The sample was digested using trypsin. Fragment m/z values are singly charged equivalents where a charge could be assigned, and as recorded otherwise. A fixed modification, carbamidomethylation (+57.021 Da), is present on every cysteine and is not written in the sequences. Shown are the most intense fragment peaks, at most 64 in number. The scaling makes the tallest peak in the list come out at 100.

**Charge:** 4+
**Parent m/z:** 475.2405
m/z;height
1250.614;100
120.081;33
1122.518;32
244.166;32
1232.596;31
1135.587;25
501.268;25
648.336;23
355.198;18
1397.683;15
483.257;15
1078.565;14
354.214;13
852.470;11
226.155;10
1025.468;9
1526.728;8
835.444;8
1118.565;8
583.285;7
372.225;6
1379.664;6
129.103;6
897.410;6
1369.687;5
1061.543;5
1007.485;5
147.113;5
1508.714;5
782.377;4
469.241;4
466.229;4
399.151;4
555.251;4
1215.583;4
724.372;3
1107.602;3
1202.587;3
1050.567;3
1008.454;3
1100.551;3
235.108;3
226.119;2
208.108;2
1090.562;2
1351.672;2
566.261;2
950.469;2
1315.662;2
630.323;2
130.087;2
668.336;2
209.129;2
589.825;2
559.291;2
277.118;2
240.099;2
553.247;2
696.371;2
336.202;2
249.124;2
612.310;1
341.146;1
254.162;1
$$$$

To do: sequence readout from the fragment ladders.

From precursor m/z 475.2405 and charge 4+, the neutral mass comes to 1896.933 Da.

Reading the y ions from the C-terminus, with water plus a proton (19.018) as the start:
y1 147.113: +128.095 = K
y2 244.166: +97.053 = P
y3 372.225: +128.059 = Q
y4 501.268: +129.043 = E
y5 648.336: +147.068 = F
y(n) 1202.587: +554.251 = an unresolved gap
y(n) 1315.662: +113.075 = L/I
From the last y ion to the whole peptide (MH+): 582.28 = an unresolved gap

b-ion ladder, read starting at the N-terminus, from a single proton (1.007):
b2 226.155: +225.148 = perhaps K + P (order unknown)
b3 354.214: +128.059 = Q
b4 469.241: +115.027 = D
b5 583.285: +114.044 = N
b6 696.371: +113.086 = L/I
b7 852.470: +156.099 = R
b9 1078.565: +226.095 = perhaps E + P (order unknown)
b10 1135.587: +57.022 = G
b11 1250.614: +115.027 = D
b12 1397.683: +147.069 = F
b13 1526.728: +129.045 = E
Step from the last b ion to MH+ less water: 353.20 = an unresolved gap

Together the steps give {225.148}QDNLR{226.095}GDFEQPK, with each open stretch written as its mass. I and L are not distinguished.

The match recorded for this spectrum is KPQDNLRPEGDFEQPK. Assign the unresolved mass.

KP accounts for the 225.148 gap (calc. 225.148).
PE accounts for the 226.095 gap (calc. 226.095).
Total: 1896.933 Da calculated, 1896.933 Da from the precursor.

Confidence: 99%
Annotation: 120.081 Imm-F | 129.103 y1-H2O | 130.087 y1-NH3 | 147.113 y1 | 209.129 b2-NH3 | 226.119 b4-H2O++ | 226.155 b2 | 244.166 y2 | 249.124 internal-FE-CO | 254.162 internal-RP | 277.118 internal-FE | 336.202 b3-H2O | 341.146 internal-PQD | 354.214 b3 | 355.198 y3-NH3 | 372.225 y3 | 399.151 internal-PEGD | 469.241 b4 | 483.257 y4-H2O | 501.268 y4 | 559.291 b10-H2O++ | 566.261 b5-NH3 | 583.285 b5 | 630.323 y5-H2O | 648.336 y5 | 696.371 b6 | 724.372 internal-PQDNLR | 835.444 b7-NH3 | 852.470 b7 | 1050.567 a9 | 1061.543 b9-NH3 | 1078.565 b9 | 1118.565 b10-NH3 | 1135.587 b10 | 1202.587 y10 | 1232.596 b11-H2O | 1250.614 b11 | 1315.662 y11 | 1369.687 a12 | 1379.664 b12-H2O | 1397.683 b12 | 1508.714 b13-H2O | 1526.728 b13